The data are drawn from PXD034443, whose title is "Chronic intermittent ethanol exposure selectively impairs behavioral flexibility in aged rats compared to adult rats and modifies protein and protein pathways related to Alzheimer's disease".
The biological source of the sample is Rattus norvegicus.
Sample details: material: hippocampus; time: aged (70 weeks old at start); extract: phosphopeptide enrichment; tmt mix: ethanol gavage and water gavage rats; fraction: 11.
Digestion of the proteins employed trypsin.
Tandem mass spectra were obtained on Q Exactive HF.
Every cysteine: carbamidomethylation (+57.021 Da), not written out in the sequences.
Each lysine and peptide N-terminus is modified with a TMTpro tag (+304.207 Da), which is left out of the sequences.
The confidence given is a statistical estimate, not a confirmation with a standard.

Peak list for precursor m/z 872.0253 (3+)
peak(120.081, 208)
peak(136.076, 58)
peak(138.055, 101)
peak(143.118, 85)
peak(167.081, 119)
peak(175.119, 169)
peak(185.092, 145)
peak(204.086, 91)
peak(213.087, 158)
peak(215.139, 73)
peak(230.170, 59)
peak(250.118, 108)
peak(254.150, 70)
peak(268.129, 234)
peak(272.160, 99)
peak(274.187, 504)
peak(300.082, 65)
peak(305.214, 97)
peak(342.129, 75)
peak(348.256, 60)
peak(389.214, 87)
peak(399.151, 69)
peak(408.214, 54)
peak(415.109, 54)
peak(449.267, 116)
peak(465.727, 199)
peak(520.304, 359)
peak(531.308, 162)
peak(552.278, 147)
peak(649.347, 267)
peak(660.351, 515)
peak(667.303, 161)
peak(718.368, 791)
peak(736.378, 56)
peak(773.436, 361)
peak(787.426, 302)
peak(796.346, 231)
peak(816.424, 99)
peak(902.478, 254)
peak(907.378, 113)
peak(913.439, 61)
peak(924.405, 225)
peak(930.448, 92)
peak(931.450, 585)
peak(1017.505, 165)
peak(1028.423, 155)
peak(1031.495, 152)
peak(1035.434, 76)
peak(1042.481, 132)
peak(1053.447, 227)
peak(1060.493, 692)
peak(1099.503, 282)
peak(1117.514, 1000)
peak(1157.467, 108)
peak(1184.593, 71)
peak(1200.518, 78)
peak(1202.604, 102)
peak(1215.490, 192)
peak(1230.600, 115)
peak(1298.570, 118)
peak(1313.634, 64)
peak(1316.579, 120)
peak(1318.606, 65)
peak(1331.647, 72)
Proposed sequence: PEELEDDS[+79.9663]DFEQEDYDVR, near certain
Modified residues: phosphorylation on S8
Formula: C101[13C]7H158N23[15N]2O48P
Calculated monoisotopic mass: 2613.0604 Da
Error: -2.4 ppm
Backbone bonds with an ion: 14 of 17
Protein match: Catenin alpha-2 (Ctnna2, A0ABK0LFY4)
Location: 646-663
Measured neutral mass: 2613.054 Da
Cleavage: one end was not made by the enzyme
Order not shown by the fragments: P1-E2, D7-D9
Peak labels: 175.119 -> y1 +R, 274.187 -> y2 +V, 389.214 -> y3 +D, 552.278 -> y4 +Y, 667.303 -> y5 +D, 796.346 -> y6 +E, 924.405 -> y7 +Q, 1053.447 -> y8 +E, 1200.518 -> y9 +F, 531.308 -> b2 +PE, 660.351 -> b3 +E, 773.436 -> b4 +L, 902.478 -> b5 +E, 1017.505 -> b6 +D, 268.129 -> y4-NH3^2+, 907.378 -> y7-NH3, 1035.434 -> y8-H2O, 1316.579 -> b9-H3PO4, 120.081 -> immonium F, 136.076 -> immonium Y, 305.214 -> whole tag